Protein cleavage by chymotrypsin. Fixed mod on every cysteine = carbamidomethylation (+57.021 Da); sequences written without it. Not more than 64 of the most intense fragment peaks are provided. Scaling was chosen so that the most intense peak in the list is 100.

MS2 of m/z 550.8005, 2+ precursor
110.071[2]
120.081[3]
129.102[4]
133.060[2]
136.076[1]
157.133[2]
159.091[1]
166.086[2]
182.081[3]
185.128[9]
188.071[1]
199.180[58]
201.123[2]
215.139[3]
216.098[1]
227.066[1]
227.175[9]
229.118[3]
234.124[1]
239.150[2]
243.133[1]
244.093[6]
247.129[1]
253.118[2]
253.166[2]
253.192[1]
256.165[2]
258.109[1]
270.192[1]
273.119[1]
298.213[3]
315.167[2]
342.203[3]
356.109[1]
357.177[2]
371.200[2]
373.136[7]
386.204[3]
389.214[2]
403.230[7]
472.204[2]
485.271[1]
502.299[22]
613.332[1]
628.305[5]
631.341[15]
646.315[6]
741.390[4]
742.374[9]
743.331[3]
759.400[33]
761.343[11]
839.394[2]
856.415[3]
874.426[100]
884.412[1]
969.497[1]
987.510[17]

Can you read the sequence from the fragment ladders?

With m/z 550.8005 and charge 2+, the precursor has a neutral mass of 1099.586 Da.

y series from the C-terminal end, starting value H2O + H+ (19.018):
y2 247.129: +228.111 = perhaps D + L/I, or E + V, or M + P (order unknown)
y3 403.230: +156.101 = R
y4 502.299: +99.069 = V
y5 631.341: +129.042 = E
y6 759.400: +128.059 = Q
y7 874.426: +115.026 = D
y8 987.510: +113.084 = L/I
The last y ion falls 113.08 short of MH+, which corresponds to L/I

The b ions, taken from the N-terminus, build up from a proton (1.007):
b2 227.175: +226.168 = a mass that would fit L/I + L/I
b3 342.203: +115.028 = D
b 969.497: +627.294 = a gap, left open
What remains between the final b ion and the whole peptide (MH+, less water)? 113.09 = L/I

b 969.497 plus y 247.129 differs from the neutral mass plus two protons by 115.02 = D

The spectrum is assigned to LIDQEVRDL, calculated mass 1099.587 Da. These steps cannot tell L from I.

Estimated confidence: 99%
Fragment ions: y2 (247.129), y3 (403.230), y4 (502.299), y5 (631.341), y6 (759.400), y7 (874.426), y8 (987.510), b2 (227.175), b3 (342.203), b8 (969.497), y2-H2O (229.118), y3-NH3 (386.204), y4-NH3 (485.271), y5-H2O (613.332), y6-H2O (741.390), y6-NH3 (742.374), y6-H2O++ (371.200), y7-H2O (856.415), a2 (199.180), internal-DQ-CO (216.098), internal-DQ (244.093), internal-QE (258.109), internal-IDQ (357.177), internal-DQE (373.136), internal-DQEV (472.204)